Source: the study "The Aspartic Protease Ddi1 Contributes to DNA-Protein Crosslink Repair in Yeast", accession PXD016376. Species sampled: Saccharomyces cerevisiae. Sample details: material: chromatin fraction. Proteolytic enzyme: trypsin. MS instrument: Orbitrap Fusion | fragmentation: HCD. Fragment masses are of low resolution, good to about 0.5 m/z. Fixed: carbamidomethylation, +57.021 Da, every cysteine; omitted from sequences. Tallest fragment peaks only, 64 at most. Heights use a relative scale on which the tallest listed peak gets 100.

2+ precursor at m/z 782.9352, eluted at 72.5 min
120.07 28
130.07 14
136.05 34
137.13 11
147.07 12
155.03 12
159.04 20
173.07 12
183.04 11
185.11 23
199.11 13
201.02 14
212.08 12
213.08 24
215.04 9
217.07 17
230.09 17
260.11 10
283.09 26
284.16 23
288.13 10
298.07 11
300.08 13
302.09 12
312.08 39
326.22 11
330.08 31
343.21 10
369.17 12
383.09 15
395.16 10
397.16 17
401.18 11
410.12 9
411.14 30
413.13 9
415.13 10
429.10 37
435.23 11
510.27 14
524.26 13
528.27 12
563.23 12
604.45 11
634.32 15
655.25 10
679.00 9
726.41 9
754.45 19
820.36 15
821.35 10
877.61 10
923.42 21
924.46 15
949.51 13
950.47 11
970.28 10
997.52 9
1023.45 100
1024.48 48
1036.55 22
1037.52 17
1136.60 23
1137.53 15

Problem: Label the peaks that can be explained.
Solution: 1023.45 is y9, 1024.48 is y9 13C, 312.08 is b3-18, 429.10 is b4, 330.08 is b3, 411.14 is b4-18, 120.07 is imm. F, 1136.60 is y10, 217.07 is b2, 1137.53 is y10 13C, 524.26 is b5-18, 302.09 is a3, 147.07 is y1, 401.18 is a4, 260.11 is y2, 413.13 is y7^2+, 726.41 is y6

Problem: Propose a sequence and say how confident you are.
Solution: {"ESIVLPTVGFDFIK": "99%"}

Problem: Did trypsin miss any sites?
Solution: None were missed.

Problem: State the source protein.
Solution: Nucleoporin NUP1 (NUP1, P20676), residues 327 to 340.